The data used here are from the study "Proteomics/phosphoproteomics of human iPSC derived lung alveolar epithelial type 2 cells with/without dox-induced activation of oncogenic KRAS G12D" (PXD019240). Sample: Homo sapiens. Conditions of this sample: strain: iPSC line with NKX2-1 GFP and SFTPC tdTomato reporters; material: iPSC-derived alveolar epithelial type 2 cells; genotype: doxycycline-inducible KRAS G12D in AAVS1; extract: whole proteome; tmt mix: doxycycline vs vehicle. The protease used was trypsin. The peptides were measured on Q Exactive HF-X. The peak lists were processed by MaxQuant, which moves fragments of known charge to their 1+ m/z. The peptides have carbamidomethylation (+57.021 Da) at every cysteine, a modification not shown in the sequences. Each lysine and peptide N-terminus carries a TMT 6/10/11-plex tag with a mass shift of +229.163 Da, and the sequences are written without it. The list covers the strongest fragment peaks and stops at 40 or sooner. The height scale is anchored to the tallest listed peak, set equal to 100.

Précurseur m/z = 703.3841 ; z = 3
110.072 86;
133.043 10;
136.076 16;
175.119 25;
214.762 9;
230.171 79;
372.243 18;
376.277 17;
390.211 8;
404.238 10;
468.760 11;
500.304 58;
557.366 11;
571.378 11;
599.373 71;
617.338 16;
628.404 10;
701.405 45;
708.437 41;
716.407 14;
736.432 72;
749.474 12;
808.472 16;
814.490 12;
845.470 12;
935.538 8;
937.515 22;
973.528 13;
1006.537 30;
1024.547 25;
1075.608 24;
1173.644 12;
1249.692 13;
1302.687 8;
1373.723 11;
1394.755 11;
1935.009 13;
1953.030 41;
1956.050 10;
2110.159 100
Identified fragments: 110.07 imm H | 230.17 intact tag | 736.43 b(5) | 599.37 b(4) | 500.30 b(3) | 708.44 a(5) | 175.12 y(1) | 372.24 b(2) | 617.34 y(5) | 716.41 y(6) | 571.38 a(4) | 468.76 b(7)++ | 404.24 b(6)++ | 390.21 y(3)
Putative peptide: AAQVHAESLQQVVQSQR
Match probability: 0.99
Monoisotopic mass: 2107.1337 Da
Precursor mass error: -1.5 ppm
Matched intensity: 50%
Bonds covered: 10 of 16
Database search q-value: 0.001
Taxon: Homo sapiens
Residues the ladder does not order: A1-A2, S8-Q11, V13-Q14, S15-Q16